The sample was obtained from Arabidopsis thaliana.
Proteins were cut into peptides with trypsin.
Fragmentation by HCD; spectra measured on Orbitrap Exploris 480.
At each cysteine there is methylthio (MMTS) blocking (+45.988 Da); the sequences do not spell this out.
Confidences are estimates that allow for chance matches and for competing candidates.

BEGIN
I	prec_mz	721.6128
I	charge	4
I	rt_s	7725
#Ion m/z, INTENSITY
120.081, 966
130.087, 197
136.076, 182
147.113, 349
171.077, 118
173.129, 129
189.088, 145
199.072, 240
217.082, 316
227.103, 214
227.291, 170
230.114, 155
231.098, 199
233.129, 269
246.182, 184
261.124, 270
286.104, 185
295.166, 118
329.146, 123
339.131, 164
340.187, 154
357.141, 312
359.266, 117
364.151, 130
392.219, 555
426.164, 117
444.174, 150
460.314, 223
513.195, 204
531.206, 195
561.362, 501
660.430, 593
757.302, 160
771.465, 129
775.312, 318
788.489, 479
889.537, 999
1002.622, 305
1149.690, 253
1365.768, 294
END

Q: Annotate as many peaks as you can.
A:
889.537: y8
120.081: F immonium
660.430: y6
561.362: y5
788.489: y7
147.113: y1
775.312: b8
217.082: b2
357.141: b4-H2O
1002.622: y9
1365.768: y12
1149.690: y10
199.072: b2-H2O
460.314: y4
227.103: internal PE
231.098: internal TE
130.087: y1-NH3
531.206: b6-H2O
286.104: b3-H2O
246.182: y2
757.302: b8-H2O
230.114: internal TQ
340.187: internal PEL
444.174: b5-H2O
189.088: a2
364.151: internal SEF
771.465: y7-NH3
359.266: y3

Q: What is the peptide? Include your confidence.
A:
* ESSASSPELATEESISEFLTQVTTLVK - firm

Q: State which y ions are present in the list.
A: y1, y2, y3, y4, y5, y6, y7, y8, y9, y10 and y12.

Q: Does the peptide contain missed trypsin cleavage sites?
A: No missed sites.

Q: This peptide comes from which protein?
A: Biotin carboxyl carrier protein of acetyl-CoA carboxylase 1, chloroplastic (BCCP1, Q42533), residues 94 to 120; it is shared, with other genes numbering 2.

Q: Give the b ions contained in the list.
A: b2 and b8.